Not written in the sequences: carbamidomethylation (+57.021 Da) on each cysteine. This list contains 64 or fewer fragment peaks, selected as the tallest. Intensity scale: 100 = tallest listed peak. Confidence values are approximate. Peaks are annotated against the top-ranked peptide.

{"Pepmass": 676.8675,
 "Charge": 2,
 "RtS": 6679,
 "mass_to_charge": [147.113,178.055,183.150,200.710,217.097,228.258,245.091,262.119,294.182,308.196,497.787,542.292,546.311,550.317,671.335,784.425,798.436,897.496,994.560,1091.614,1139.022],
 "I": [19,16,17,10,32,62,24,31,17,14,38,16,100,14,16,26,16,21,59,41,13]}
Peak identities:
mz,ion
147.113,y1
294.182,y2
542.292,y4
671.335,y5
784.425,y6
994.560,y8
497.787,y8²⁺
1091.614,y9
546.311,y9²⁺
262.119,b2
245.091,b2-NH3
308.196,internal PPL
Peptide: FNPPLLETFFK
Confidence: 99%
Molecular formula: C68H97N13O16
Precursor error: +2.1 ppm
Cleavages seen: 7 of 10
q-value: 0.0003
Protein match: Multifunctional protein ADE2 (DBV15_04703, A0A4S2K867)
Neutral mass: 1351.720 Da
Order not shown by the fragments: F1-N2, P4-L5, T8-F9

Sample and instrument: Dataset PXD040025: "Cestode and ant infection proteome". The material is from Temnothorax nylanderi. Protein cleavage by trypsin. Run on Q Exactive HF, fragmented with HCD.